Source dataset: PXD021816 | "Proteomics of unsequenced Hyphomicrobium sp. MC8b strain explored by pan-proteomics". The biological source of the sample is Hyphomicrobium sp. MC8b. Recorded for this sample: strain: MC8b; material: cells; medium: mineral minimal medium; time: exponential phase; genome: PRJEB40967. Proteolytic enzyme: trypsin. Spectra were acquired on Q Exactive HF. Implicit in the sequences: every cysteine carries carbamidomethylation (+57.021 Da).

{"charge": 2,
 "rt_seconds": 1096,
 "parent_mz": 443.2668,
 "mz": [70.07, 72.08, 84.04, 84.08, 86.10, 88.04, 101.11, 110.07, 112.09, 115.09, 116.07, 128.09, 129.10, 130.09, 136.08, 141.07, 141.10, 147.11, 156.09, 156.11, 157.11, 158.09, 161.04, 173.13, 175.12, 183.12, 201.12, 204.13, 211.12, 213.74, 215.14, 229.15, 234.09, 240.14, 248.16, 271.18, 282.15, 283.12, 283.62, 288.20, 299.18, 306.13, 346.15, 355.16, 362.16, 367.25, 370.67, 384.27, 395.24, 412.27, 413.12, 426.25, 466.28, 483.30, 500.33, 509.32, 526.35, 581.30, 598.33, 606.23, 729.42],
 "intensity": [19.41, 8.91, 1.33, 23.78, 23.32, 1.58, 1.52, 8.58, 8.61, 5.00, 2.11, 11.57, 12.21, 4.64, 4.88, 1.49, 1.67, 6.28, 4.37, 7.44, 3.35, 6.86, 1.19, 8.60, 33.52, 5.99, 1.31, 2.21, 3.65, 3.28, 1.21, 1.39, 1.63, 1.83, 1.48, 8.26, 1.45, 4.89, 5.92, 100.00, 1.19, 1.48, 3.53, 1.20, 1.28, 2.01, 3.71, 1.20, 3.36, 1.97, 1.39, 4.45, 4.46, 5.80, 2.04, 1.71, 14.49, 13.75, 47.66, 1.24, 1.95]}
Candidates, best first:
1. RAALADIR (prob. 99%)
Modified residues: none; Share of listed intensity explained: 57%; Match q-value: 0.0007; Protein: Phosphoenolpyruvate carboxylase (HYPDE_38928, N0BH48); Protein positions: 243-250; Precursor neutral mass: 884.519 Da; Residues the ladder does not order: none
Identified fragments:
86.10	immonium L/I
88.04	immonium D
112.09	immonium R-NH3
157.11	y(1)-H2O
158.09	y(1)-NH3
175.12	y(1)
211.12	b(2)-NH3
271.18	y(2)-NH3
282.15	b(3)-NH3
288.20	y(2)
299.18	b(3)
384.27	a(4)
395.24	b(4)-NH3
412.27	b(4)
466.28	b(5)-NH3
483.30	b(5)
581.30	b(6)-NH3
598.33	b(6)
729.42	y(7)